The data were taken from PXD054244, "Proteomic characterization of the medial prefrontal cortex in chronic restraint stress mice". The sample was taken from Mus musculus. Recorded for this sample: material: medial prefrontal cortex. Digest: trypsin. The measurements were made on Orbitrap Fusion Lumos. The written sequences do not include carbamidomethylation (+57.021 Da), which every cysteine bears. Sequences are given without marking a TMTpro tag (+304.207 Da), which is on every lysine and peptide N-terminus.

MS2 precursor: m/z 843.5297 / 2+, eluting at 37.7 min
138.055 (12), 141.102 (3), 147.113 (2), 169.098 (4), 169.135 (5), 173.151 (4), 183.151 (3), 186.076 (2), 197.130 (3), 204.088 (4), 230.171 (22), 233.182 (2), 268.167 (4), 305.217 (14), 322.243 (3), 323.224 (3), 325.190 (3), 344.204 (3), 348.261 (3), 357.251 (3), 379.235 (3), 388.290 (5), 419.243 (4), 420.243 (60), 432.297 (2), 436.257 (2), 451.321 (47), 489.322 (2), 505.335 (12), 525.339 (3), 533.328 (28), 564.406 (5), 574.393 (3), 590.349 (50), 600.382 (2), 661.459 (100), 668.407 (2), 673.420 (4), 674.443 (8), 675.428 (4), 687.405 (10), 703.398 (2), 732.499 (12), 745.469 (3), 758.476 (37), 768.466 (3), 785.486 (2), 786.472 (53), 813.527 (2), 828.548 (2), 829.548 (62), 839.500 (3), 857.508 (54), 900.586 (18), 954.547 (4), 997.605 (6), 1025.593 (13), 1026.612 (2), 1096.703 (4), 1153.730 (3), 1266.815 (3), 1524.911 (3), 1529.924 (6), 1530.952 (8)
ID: DLGPVAPAPIK
Estimated confidence: very high, 99%
Modifications: only the fixed ones; Elemental formula: C66[13C]14H134N14[15N]4O20; Calculated monoisotopic mass: 1685.0373 Da; Intensity explained: 82%; Cleavages seen: 10 of 10; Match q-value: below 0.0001; Organism: Mus musculus; Precursor neutral mass: 1685.045 Da; Residues the ladder does not order: none
Peak assignments:
AP-CO internal 141.102
AP internal 169.098
PV-CO internal 169.135
PV internal 197.130
LGP internal 268.167
intact tag 305.217
GPVA internal 325.190
PAPI internal 379.235
b1 420.243
PVAPA internal 436.257
y1 451.321
a2 505.335
b2 533.328
y2 564.406
b3 590.349
y3 661.459
b4 687.405
y4 732.499
a5 758.476
b5-H2O 768.466
b5 786.472
y5 829.548
b6-H2O 839.500
b6 857.508
y6 900.586
a8 997.605
b8 1025.593
y8 1096.703
y9 1153.730
y10 1266.815